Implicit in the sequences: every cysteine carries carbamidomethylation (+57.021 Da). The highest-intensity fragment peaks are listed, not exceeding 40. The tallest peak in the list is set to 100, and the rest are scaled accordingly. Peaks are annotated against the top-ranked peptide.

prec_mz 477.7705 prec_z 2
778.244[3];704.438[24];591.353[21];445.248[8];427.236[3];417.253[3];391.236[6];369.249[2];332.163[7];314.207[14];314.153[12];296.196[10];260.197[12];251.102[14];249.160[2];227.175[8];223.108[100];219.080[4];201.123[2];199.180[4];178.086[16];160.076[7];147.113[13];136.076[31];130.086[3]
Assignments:
147.11: y1
260.20: y2
391.24: y3
591.35: y5
704.44: y6
251.10: b2
130.09: y1-NH3
223.11: a2
199.18: int. IL-CO
201.12: int. LS
219.08: int. SM
227.18: int. IL
296.20: int. ILS-H2O
314.15: int. LSM-H2O
314.21: int. ILS
332.16: int. LSM
445.25: int. ILSM
136.08: imm. Y
Likeliest peptide: SYILSMIK [very high]
Modified residues: none; Calculated monoisotopic mass: 953.5256 Da; Error: +0.9 ppm; Bond coverage: 5 of 7; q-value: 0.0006; From protein: T-complex protein 1 subunit delta (KK1_015964, A0A151T361); Residues: 276-283; Protein's organism: Cajanus cajan; Residues the ladder does not order: S1-Y2, L4-S5

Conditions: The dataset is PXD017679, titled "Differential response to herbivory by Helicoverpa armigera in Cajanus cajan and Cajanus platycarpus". The sample was taken from Cajanus cajan. Cleavage enzyme: trypsin. Spectra were acquired on Q Exactive HF.